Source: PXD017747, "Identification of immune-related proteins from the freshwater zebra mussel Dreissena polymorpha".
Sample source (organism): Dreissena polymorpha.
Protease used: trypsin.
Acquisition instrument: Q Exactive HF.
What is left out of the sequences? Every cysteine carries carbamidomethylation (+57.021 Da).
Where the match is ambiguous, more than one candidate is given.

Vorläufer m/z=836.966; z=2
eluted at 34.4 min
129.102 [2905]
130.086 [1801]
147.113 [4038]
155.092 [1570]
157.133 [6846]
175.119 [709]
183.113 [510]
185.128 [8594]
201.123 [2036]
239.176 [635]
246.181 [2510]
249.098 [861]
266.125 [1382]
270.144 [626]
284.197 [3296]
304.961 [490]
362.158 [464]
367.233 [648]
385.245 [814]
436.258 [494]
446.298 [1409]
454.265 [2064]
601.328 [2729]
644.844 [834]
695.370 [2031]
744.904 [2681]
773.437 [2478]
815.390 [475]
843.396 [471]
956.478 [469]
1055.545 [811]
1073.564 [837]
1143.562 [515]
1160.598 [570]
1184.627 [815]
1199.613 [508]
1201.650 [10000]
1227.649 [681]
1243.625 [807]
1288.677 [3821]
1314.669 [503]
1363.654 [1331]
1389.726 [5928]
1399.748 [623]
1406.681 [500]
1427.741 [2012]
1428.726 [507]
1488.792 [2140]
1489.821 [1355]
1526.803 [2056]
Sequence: AIVTSPSGQRTESLVK, probability 99%
Mods: none; Elemental formula: C71H125N21O25; Matched intensity: 80%; Cleavages seen: 8 of 15; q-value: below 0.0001; Source protein: Uncharacterized protein (DPMN_118122, A0A9D4JN80); Species: Dreissena polymorpha; Stretches of unproven order: A1-I2, P6-E12
Identified fragments: 1201.650 y11, 185.128 b2, 157.133 a2, 1389.726 y13, 147.113 y1, 1288.677 y12, 284.197 b3, 129.102 y1-H2O, 601.328 y11²⁺, 744.904 y14²⁺, 246.181 y2, 1488.792 y14, 454.265 b5-H2O, 1526.803 b15, 201.123 internal VT, 695.370 y13²⁺, 1427.741 b14, 130.086 y1-NH3, 446.298 y4, 644.844 y12²⁺, 1184.627 y11-NH3, 385.245 b4, 1227.649 b12, 367.233 b4-H2O, 1399.748 a14, 183.113 internal VT-H2O, 1314.669 b13